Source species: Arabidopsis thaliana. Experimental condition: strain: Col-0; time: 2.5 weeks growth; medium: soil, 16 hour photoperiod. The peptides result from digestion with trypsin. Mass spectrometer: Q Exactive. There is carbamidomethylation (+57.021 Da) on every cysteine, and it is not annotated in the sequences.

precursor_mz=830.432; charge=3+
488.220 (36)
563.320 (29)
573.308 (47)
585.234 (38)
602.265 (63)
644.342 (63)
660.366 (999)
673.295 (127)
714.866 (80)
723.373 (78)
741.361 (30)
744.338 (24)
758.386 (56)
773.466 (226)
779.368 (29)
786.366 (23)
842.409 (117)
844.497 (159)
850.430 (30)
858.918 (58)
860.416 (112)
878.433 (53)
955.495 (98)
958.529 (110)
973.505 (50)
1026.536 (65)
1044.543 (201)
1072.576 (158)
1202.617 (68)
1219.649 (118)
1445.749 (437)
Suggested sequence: PVQFTAESLAPEFNNAIPSSLTR, 99%
Mods: none | Calculated monoisotopic mass: 2488.2598 Da | Cleavages seen: 12 of 22 | Neutral mass: 2488.274 Da
Interpreted peaks: 488.220 = int(PEFN), 563.320 = y5, 573.308 = b5, 644.342 = b6, 660.366 = y6, 673.295 = int(PEFNNA), 714.866 = y13-NH3^2, 723.373 = y13^2, 773.466 = y7, 842.409 = b8-H2O, 844.497 = y8, 850.430 = y16-NH3^2, 860.416 = b8, 955.495 = b9-H2O, 958.529 = y9, 973.505 = b9, 1026.536 = b10-H2O, 1044.543 = b10, 1072.576 = y10, 1202.617 = y11-NH3, 1219.649 = y11, 1445.749 = y13